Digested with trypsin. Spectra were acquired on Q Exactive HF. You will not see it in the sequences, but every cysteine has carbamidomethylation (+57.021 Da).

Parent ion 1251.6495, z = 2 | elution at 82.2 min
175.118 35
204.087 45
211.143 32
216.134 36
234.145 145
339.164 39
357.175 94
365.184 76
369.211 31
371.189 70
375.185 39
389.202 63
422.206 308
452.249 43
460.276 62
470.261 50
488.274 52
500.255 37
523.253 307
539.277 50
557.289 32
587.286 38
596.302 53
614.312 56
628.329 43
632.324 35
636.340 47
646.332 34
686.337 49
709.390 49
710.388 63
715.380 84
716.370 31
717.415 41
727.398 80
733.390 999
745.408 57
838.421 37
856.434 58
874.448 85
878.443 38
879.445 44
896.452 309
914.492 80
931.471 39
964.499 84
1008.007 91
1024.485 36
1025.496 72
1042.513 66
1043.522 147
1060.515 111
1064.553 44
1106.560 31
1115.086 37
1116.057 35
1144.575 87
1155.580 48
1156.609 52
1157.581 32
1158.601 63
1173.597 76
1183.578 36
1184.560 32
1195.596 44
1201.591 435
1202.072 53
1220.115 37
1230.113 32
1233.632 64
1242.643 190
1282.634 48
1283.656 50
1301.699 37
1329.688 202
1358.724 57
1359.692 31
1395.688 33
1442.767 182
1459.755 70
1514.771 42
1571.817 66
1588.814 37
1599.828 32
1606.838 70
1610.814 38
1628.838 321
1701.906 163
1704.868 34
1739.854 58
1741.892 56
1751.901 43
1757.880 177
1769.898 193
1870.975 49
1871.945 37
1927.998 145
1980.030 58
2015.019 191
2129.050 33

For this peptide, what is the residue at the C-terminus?
K, that is, lysine.

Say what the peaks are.
234.145 = y2, 365.184 = y3, 422.206 = y4, 523.253 = y5, 636.340 = y6, 733.390 = y7, 896.452 = y8, 1043.522 = y9, 1144.575 = y10, 1201.591 = y11, 1329.688 = y12, 1442.767 = y13, 1571.817 = y14, 1628.838 = y15, 1757.880 = y16, 879.445 = y16++, 1870.975 = y17, 1927.998 = y18, 964.499 = y18++, 2015.019 = y19, 1008.007 = y19++, 1064.553 = y20++, 1115.086 = y21++, 1158.601 = y22++, 375.185 = b4, 488.274 = b5, 632.324 = b7, 745.408 = b8, 874.448 = b9, 931.471 = b10, 1060.515 = b11, 1173.597 = b12, 1301.699 = b13, 1358.724 = b14, 1459.755 = b15, 1606.838 = b16, 1769.898 = b17, 1980.030 = b19, 216.134 = y2-H2O, 715.380 = y7-H2O, 716.370 = y7-NH3, 878.443 = y8-H2O, 1183.578 = y11-H2O, 1184.560 = y11-NH3, 1610.814 = y15-H2O, 1739.854 = y16-H2O, 1106.560 = y21-NH3++, 357.175 = b4-H2O, 470.261 = b5-H2O, 557.289 = b6-H2O, 614.312 = b7-H2O, 727.398 = b8-H2O, 856.434 = b9-H2O, 1042.513 = b11-H2O, 1155.580 = b12-H2O, 1588.814 = b16-H2O, 1751.901 = b17-H2O, 460.276 = a5, 717.415 = a8, 1741.892 = a17, 1242.643 = precursor-H2O++, 211.143 = int(PL), 369.211 = int(PLTG), 389.202 = int(SSTL), 500.255 = int(PLTGM), 587.286 = int(PLTGMS)

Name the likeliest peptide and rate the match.
VSSTLSGLEGELKGTFYPLTGMSK (confident)

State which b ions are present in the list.
b4, b5, b7, b8, b9, b10, b11, b12, b13, b14, b15, b16, b17 and b19.

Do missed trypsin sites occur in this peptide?
Count: 1. Location: after K13.

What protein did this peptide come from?
arginine kinase (A0A7M7QZS6), residues 198 to 221 (not unique: other genes encoding it, 2).